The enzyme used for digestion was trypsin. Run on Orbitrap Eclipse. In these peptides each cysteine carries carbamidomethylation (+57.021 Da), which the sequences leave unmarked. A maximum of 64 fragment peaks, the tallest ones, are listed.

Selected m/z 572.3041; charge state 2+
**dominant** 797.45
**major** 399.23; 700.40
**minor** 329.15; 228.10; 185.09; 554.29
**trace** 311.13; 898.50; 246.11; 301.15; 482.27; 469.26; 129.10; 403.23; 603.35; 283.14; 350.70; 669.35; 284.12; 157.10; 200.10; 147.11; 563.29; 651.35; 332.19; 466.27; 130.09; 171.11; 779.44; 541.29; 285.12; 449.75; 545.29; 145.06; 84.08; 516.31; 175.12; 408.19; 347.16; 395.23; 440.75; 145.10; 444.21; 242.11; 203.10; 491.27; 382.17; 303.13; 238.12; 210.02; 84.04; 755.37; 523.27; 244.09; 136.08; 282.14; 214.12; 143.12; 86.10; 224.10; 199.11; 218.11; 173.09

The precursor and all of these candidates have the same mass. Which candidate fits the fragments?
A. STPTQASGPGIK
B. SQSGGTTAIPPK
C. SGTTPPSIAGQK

SGTTPPSIAGQK, listed as C.

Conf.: 99%
Assigned peaks: 147.11 [y1], 332.19 [y3], 403.23 [y4], 516.31 [y5], 603.35 [y6], 700.40 [y7], 350.70 [y7^2+], 797.45 [y8], 399.23 [y8^2+], 898.50 [y9], 449.75 [y9^2+], 145.06 [b2], 246.11 [b3], 347.16 [b4], 129.10 [y1-18], 130.09 [y1-17], 779.44 [y8-18], 440.75 [y9-18^2+], 491.27 [y10-18^2+], 228.10 [b3-18], 329.15 [b4-18], 218.11 [a3], 157.10 [int. PS-28], 171.11 [int. TP-28], 185.09 [int. PS], 199.11 [int. TP], 203.10 [int. TT], 282.14 [int. PPS], 395.23 [int. PPSI], 466.27 [int. PPSIA], 554.29 [int. PSIAGQ], 84.04 [immonium Q-17], 84.08 [immonium K-17], 86.10 [immonium L/I]